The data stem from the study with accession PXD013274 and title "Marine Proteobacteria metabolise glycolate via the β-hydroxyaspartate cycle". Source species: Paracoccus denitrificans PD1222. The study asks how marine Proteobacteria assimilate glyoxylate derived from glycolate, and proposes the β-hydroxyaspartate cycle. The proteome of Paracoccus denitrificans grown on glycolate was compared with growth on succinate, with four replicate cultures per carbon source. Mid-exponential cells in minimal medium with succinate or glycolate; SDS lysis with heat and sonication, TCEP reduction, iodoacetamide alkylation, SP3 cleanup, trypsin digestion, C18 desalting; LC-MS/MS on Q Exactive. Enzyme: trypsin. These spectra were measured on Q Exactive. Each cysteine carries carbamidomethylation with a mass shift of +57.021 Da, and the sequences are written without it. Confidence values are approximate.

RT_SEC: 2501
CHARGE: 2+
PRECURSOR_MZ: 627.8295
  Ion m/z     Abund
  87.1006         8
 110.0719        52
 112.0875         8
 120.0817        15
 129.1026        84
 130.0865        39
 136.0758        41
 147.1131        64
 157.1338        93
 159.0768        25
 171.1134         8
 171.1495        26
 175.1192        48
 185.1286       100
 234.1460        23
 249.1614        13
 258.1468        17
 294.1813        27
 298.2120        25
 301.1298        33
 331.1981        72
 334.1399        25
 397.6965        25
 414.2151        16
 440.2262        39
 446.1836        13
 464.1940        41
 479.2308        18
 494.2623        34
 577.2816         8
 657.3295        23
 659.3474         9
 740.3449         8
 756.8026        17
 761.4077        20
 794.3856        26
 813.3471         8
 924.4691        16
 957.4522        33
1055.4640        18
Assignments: 147.1131: y1 +K, 234.1460: y2 +S, 331.1981: y3 +P, 494.2623: y4 +Y, 657.3295: y5 +Y, 794.3856: y6 +H, 397.6965: y6 2+, 957.4522: y7 +Y, 479.2308: y7 2+, 185.1286: b2 +AL, 298.2120: b3 +L, 761.4077: b6 +YHY, 924.4691: b7 +Y, 129.1026: y1-H2O, 130.0865: y1-NH3, 157.1338: a2, 301.1298: int(YH), 414.2151: int(LYH), 464.1940: int(YHY), 577.2816: int(LYHY), 110.0719: imm(H), 136.0758: imm(Y)
Sequences that fit:
- ALLYHYYPSK	99%
PTMs: none | Molecular formula: C62H87N13O15 | Precursor mass error: -0.0 ppm | Matched intensity: 73% | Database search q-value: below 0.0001 | Protein's organism: Paracoccus denitrificans | Observed mass: 1253.644 Da